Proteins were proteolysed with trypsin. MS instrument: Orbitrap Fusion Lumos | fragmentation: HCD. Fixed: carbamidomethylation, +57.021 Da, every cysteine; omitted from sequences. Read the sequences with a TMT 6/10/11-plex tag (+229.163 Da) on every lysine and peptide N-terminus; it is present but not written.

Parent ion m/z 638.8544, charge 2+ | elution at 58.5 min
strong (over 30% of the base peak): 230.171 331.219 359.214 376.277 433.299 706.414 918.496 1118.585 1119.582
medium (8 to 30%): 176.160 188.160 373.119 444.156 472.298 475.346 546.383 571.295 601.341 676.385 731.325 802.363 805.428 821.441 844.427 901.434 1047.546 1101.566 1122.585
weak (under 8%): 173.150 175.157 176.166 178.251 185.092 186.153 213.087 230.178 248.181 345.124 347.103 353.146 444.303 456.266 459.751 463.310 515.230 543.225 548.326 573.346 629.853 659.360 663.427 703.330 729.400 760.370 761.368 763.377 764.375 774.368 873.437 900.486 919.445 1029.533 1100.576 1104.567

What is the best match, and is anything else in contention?
EPDCAVK
How sure: very strong, 99%

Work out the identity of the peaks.
int(PD-CO) = 185.092 | int(PD) = 213.087 | cleaved tag = 230.171 | a1 = 331.219 | int(DCA) = 347.103 | b1 = 359.214 | int(PDC) = 373.119 | y1 = 376.277 | int(PDCA) = 444.156 | b2 = 456.266 | y6++ = 459.751 | y2 = 475.346 | int(PDCAV) = 543.225 | y3 = 546.383 | b3 = 571.295 | prec-H2O++ = 629.853 | a4 = 703.330 | y4 = 706.414 | b4 = 731.325 | a5 = 774.368 | b5 = 802.363 | y5 = 821.441 | a6 = 873.437 | y6-H2O = 900.486 | b6 = 901.434 | y6 = 918.496

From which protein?
Small ribosomal subunit biogenesis GTPase RsgA (rsgA, B8FS71), residues 260 to 266.

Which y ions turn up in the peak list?
y1, y2, y3, y4, y5 and y6.